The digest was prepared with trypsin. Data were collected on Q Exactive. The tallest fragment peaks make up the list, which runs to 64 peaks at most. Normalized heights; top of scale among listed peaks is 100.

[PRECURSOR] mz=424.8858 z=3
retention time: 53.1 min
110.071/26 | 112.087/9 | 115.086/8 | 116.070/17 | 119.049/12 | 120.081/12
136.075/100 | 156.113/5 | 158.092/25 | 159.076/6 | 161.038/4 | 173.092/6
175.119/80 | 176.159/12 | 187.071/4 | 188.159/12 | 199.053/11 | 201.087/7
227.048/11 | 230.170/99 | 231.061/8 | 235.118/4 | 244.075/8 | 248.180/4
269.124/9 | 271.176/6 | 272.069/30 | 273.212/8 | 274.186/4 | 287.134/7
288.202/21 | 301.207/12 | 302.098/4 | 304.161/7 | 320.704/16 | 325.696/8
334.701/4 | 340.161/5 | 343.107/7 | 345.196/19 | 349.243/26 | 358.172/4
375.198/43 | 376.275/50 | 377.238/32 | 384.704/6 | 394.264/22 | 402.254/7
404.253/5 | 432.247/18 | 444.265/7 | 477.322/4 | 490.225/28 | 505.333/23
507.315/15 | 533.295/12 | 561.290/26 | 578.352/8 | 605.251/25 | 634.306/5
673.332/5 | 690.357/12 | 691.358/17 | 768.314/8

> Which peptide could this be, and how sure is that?
FK[TMT6plex]YDDAER
Est. probability: 99%

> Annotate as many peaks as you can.
R-NH3 immonium at 112.087, F immonium at 120.081, Y immonium at 136.075, y1-NH3 at 158.092, y1 at 175.119, tag ion at 230.170, y2-NH3 at 287.134, int. DDA at 302.098, y2 at 304.161, b3-H2O++ at 325.696, b3++ at 334.701, y3-NH3 at 358.172, y3 at 375.198, y4 at 490.225, b2 at 505.333, y5 at 605.251, y6 at 768.314

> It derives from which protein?
Elongation factor 1-delta (EEF1D, P29692), residues 16 to 23.

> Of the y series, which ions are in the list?
y1, y2, y3, y4, y5 and y6.

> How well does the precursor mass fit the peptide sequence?
+0.5 ppm, based on a calculated m/z of 424.8856.

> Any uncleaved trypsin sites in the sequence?
Yes: after K2 (1 in all).